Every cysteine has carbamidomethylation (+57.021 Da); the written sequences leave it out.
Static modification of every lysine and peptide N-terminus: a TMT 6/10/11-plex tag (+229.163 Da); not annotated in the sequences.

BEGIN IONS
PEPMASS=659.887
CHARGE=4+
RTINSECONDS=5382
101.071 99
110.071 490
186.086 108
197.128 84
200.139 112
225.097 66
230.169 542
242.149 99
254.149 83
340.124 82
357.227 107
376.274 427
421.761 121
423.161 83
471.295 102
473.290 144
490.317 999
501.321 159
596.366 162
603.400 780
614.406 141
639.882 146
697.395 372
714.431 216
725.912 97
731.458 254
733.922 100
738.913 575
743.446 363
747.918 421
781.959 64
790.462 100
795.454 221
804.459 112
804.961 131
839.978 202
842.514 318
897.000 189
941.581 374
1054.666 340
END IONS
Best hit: TGLIEVVLHSDTIANIQLNK, high, 99%
Mods: only the fixed ones; Calculated monoisotopic mass: 2635.5314 Da; Intensity explained: 89%; Cleavages seen: 17 of 19; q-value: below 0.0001; Measured neutral mass: 2635.519 Da; Residues whose order the peaks leave open: T1-L3
Labelled peaks:
490.317	y2
603.400	y3
738.913	b12-18^2
230.169	tag ion
110.071	immonium H
376.274	y1
747.918	b12^2
941.581	b7
697.395	b11^2
743.446	b5
1054.666	b8
842.514	b6
731.458	y4
795.454	b13-18^2
714.431	y4-17
839.978	b14^2
897.000	b15^2
596.366	b9^2
501.321	b3
639.882	b10^2
473.290	y2-17
614.406	b4
804.961	b13^2 13C
804.459	b13^2
186.086	internal-AN
242.149	internal-IQ
101.071	immonium Q
340.124	internal-HSD
225.097	internal-HS

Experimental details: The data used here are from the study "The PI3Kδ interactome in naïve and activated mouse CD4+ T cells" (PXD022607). In terms of species, the sample is from Mus musculus. Cleavage enzyme: trypsin. Fragmentation: HCD; instrument: Q Exactive Plus.